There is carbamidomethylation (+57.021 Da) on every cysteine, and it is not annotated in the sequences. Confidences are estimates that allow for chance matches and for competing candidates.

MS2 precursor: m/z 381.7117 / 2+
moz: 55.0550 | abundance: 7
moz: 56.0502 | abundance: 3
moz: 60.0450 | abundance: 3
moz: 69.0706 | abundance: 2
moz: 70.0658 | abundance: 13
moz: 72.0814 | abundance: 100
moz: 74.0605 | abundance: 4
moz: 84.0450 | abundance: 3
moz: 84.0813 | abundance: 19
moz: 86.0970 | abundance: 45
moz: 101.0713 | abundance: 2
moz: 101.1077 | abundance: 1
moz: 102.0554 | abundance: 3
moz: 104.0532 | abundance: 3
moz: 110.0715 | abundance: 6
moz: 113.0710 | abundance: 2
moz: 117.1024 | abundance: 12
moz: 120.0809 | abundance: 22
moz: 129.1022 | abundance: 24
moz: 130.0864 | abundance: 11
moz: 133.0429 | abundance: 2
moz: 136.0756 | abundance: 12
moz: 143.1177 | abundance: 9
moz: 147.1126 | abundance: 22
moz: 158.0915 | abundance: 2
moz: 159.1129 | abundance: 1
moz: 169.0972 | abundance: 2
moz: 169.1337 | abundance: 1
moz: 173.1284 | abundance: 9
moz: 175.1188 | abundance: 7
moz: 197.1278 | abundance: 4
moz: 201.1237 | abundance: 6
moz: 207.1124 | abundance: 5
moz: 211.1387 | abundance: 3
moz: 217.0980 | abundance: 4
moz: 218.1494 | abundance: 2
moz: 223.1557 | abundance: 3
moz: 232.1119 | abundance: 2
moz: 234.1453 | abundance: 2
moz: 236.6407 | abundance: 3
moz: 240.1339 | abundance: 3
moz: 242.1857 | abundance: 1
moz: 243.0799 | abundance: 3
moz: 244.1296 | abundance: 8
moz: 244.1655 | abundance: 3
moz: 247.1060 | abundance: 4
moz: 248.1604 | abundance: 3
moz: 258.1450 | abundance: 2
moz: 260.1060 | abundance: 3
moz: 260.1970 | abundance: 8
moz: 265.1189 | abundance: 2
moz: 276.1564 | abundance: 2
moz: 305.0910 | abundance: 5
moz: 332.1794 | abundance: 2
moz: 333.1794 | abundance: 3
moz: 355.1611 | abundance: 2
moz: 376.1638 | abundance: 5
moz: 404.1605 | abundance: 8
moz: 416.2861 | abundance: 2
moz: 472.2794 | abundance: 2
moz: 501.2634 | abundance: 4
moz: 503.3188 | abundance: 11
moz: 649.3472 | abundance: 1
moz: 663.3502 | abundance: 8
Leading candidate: VCSGVIK (near certain)
Modified residues: only the fixed ones | Molecular formula: C32H59N9O10S | Calculated mass: 761.4106 Da | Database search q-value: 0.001 | Measured neutral mass: 761.409 Da | Residues the ladder does not order: none
Fragment matches: S immonium = 60.0450; V immonium = 72.0814; K-NH3 immonium = 84.0813; L/I immonium = 86.0970; K immonium = 101.1077; y1-H2O = 129.1022; y1-NH3 = 130.0864; C(cam) immonium = 133.0429; y1 = 147.1126; a2 = 232.1119; y2-H2O = 242.1857; SGV internal = 244.1296; b2 = 260.1060; y2 = 260.1970; CSG internal = 305.0910; y6++ = 332.1794; a4 = 376.1638; b4 = 404.1605; y4 = 416.2861; y5 = 503.3188; y6 = 663.3502

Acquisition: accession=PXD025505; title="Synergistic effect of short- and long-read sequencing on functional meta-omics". Experimental condition: organism: human gut metagenome; material: feces; clinical group: healthy; extract: protein fraction from sequential DNA/RNA/protein extraction, in-gel tryptic digest. For digestion, trypsin was used. Mass spectrometer used: Q Exactive HF.